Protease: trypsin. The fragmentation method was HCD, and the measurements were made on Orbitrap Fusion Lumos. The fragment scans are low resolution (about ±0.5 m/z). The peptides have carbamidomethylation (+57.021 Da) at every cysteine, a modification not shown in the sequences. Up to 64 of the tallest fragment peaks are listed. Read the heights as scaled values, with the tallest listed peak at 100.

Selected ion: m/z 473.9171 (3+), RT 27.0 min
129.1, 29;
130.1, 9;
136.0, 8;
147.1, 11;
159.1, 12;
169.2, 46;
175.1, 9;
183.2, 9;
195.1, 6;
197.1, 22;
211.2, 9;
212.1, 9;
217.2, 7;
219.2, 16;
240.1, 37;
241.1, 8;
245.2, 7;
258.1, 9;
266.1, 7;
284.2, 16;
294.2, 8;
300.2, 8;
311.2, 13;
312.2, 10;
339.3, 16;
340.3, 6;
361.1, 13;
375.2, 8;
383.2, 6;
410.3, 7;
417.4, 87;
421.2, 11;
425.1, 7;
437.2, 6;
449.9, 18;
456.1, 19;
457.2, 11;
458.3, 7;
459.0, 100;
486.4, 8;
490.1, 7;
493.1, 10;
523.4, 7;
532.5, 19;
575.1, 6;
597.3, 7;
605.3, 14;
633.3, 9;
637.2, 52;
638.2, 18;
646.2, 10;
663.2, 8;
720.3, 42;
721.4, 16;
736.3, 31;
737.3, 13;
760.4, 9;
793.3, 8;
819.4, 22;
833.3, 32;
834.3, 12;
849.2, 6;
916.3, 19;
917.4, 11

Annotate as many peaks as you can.
- y1, 147.1
- y2, 284.2
- y3, 421.2
- y3^2, 211.2
- y5, 605.3
- y6, 720.3
- y6^2, 361.1
- y7, 819.4
- y7^2, 410.3
- y8, 916.3
- y8^2, 459.0
- y9^2, 532.5
- y11^2, 646.2
- b2, 258.1
- b11^2, 637.2
- y1-H2O, 129.1
- y2-H2O, 266.1
- y6 iso1, 721.4
- y8 iso1, 917.4

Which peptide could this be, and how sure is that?
EQVFPVDALHHK, probability 99%